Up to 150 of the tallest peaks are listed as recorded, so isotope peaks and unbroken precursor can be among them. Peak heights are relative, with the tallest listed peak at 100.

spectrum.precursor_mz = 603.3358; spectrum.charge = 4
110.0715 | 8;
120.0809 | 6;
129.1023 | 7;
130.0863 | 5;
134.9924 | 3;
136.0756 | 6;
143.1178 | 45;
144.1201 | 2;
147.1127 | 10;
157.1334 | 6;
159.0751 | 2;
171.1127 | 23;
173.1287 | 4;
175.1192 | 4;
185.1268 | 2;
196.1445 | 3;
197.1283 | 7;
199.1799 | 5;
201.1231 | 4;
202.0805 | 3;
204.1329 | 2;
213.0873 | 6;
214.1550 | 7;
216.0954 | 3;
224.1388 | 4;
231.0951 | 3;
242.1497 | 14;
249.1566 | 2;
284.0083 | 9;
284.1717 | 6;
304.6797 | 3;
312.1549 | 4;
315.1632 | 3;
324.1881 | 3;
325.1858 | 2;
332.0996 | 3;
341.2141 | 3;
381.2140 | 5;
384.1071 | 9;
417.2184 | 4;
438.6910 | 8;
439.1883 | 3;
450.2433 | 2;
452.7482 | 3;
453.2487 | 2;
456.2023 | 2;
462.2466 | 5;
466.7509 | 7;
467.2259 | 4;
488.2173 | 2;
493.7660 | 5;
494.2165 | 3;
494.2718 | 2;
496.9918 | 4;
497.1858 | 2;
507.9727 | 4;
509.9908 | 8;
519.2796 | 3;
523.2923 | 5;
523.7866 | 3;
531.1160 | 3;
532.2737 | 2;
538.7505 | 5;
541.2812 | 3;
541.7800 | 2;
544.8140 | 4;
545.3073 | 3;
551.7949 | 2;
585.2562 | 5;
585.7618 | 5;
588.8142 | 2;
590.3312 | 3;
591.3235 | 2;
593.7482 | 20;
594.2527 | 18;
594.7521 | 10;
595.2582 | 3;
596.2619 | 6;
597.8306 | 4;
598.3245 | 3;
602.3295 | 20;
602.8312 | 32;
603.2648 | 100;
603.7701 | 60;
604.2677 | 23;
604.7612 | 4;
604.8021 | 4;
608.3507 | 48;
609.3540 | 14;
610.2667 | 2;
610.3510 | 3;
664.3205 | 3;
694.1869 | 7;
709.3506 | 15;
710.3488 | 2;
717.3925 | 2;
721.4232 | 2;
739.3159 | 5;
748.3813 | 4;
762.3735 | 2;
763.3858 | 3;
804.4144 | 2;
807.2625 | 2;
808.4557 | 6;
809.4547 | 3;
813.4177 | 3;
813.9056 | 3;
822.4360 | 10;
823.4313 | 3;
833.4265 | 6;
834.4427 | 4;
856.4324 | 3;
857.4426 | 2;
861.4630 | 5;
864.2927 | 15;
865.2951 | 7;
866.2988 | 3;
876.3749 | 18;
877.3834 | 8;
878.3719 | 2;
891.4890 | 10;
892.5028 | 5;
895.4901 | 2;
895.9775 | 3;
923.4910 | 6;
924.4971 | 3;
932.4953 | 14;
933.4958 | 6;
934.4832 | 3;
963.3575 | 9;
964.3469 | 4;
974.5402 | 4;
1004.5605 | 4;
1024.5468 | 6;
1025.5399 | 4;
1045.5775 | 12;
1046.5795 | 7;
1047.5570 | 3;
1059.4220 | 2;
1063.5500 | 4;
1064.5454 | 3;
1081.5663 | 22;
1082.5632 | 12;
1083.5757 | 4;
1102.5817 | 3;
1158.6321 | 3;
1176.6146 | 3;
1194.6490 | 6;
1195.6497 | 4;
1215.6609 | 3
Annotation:
mz,ion
608.3507,y5
143.1178,a2
171.1127,b2
1081.5663,y10
609.3540,y5 13C
242.1497,b3
1082.5632,y10 13C
147.1127,y1
110.0715,H immonium
214.1550,a3
129.1023,y1-H2O
808.4557,y7
923.4910,y8
1194.6490,y11
284.1717,y2
1024.5468,y9
493.7660,b10-NH3++
462.2466,y8++
130.0863,y1-NH3
597.8306,y11++
224.1388,b3-H2O
1083.5757,y10 13C2
1195.6497,y11 13C
1063.5500,y10-H2O
304.6797,y5++
924.4971,y8 13C
1064.5454,y10-H2O 13C
809.4547,y7 13C
1215.6609,b12
1102.5817,b11
1176.6146,y11-H2O
541.2812,y10++
450.2433,int. AIQH
494.2718,b10-NH3++ 13C
541.7800,y10++ 13C
591.3235,y5-NH3
551.7949,b11++
144.1201,a2 13C
588.8142,y11-H2O++
721.4232,y6
532.2737,y10-H2O++
325.1858,int. IPN
895.4901,y17++
717.3925,b7
Leading candidate: GLAIQHPGTQVLIGTDSIPNLHK at M+1 (fairly high, 85%)
Modified residues: none; Calculated monoisotopic mass: 2408.3176 Da; Neutral mass: 2409.314 Da (M+1 peak); Stretches of unproven order: G1-L2, I4-H6, G8-V11, P19-L21

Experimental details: organism=Homo sapiens. The proteins had been digested by trypsin. Dissociation method: HCD.